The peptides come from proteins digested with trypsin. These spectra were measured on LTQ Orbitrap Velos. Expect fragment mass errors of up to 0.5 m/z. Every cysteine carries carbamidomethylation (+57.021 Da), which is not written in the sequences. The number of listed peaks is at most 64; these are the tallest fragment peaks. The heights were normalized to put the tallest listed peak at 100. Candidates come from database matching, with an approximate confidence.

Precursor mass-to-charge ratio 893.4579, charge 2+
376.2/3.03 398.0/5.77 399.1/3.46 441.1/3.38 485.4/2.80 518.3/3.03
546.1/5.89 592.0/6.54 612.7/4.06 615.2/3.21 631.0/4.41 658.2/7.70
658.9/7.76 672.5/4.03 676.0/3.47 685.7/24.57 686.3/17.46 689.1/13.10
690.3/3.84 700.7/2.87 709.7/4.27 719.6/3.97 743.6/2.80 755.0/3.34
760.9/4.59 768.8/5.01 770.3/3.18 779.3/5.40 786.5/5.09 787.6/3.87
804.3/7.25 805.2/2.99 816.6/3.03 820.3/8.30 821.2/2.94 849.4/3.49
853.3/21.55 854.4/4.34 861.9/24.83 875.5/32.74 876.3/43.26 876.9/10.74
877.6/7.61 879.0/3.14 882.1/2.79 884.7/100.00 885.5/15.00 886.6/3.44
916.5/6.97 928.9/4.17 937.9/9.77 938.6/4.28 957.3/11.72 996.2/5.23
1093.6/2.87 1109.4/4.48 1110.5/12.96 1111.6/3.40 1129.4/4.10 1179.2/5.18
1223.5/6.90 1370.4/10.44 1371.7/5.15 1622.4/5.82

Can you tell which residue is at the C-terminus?
Lysine, i.e. K.

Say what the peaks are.
ion	m/z
y(3)	376.2
y(6)	690.3
y(7)	853.3
y(9)	1110.5
y(10)	1223.5
y(11)	1370.4
y(11)(2+)	685.7
b(7)	804.3
b(4)-H2O	398.0
b(5)-NH3	546.1
b(6)-H2O	658.2
b(14)(2+) or y(14)-H2O(2+)	820.3
precursor-H2O(2+)	884.7
b(7) M+1	805.2
y(7) M+1	854.4
y(9) M+1	1111.6

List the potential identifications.
QTADFLQEYVTNKTK (0.99)

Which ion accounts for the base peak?
m/z 884.7, ion precursor-H2O(2+), the whole peptide after loss of water.

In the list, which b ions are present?
b7.

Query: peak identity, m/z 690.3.
For m/z 690.3, the assignment is y(6): the last 6 residues (VTNKTK), charge 1+.

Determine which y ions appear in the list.
y3, y6, y7, y9, y10 and y11.